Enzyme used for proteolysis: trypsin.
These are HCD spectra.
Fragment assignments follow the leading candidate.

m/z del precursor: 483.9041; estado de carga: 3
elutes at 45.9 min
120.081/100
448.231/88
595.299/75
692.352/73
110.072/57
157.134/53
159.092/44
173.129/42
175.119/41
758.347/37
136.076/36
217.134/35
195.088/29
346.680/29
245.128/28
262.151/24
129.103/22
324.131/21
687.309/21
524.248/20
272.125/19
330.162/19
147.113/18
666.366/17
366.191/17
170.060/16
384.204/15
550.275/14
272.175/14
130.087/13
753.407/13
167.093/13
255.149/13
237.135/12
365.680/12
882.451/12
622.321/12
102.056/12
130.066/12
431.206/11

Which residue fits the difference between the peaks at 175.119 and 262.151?
That is a gap of 87.032, so it matches serine (S) (residue mass 87.032).

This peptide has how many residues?
It contains 12 residues.

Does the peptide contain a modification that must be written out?
No, there is none to report.

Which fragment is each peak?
{"175.119": "y1 +R", "262.151": "y2 +S", "448.231": "y3 +W", "595.299": "y4 +F", "692.352": "y5 +P", "346.680": "y5(2+)", "524.248": "b5", "687.309": "b6 +Y", "758.347": "b7 +A", "245.128": "y2-NH3", "431.206": "y3-NH3", "173.129": "a2", "167.093": "int GH-CO", "195.088": "int GH", "324.131": "int GHE", "102.056": "E immonium", "110.072": "H immonium", "120.081": "F immonium", "136.076": "Y immonium", "159.092": "W immonium"}

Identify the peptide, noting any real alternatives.
- SLGHEYAPFWSR: high, 99%

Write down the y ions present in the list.
y1, y2, y3, y4 and y5.

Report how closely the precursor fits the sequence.
The deviation from the calculated m/z of 483.9018 is +4.7 ppm.

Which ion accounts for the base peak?
Ion F immonium is the peak at m/z 120.081: the immonium ion of phenylalanine.

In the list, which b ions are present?
b5, b6 and b7.